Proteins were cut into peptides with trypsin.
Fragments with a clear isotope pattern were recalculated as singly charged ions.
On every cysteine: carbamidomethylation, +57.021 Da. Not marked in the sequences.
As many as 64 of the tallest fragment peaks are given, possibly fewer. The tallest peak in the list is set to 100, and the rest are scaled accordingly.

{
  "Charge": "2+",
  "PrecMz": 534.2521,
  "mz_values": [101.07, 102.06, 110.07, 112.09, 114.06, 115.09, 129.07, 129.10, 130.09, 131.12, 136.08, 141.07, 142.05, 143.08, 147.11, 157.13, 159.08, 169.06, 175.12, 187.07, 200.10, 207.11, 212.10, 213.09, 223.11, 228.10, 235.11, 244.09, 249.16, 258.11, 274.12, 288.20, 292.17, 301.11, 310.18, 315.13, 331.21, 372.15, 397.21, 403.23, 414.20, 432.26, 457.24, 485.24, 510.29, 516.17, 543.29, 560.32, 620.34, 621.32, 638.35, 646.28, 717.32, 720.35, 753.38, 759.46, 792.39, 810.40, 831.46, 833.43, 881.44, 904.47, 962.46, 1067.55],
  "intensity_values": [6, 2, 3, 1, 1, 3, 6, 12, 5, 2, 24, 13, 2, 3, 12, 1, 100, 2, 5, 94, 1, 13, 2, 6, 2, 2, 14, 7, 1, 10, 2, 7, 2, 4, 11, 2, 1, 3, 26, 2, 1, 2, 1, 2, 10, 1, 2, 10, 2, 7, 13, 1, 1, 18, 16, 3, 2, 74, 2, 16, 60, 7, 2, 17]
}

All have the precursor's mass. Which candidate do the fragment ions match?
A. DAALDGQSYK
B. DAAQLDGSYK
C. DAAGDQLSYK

Answer: C
b and y ions that find a matching peak: 7 for A, 7 for B and 11 for C.

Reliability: high
Labelled peaks:
m/z 101.07: imm(Q)
m/z 115.09: int. AA-CO
m/z 129.07: int. AG
m/z 129.10: y1-H2O
m/z 130.09: y1-NH3
m/z 136.08: imm(Y)
m/z 143.08: int. AA
m/z 147.11: y1
m/z 159.08: a2
m/z 169.06: b2-H2O
m/z 187.07: b2
m/z 200.10: int. AAG
m/z 244.09: int. DQ
m/z 258.11: b3
m/z 292.17: y2-H2O
m/z 301.11: int. GDQ
m/z 310.18: y2
m/z 315.13: b4
m/z 372.15: int. AGDQ
m/z 397.21: y3
m/z 414.20: int. GDQL
m/z 510.29: y4
m/z 620.34: y5-H2O
m/z 621.32: y5-NH3
m/z 638.35: y5
m/z 753.38: y6
m/z 792.39: y7-H2O
m/z 810.40: y7
m/z 881.44: y8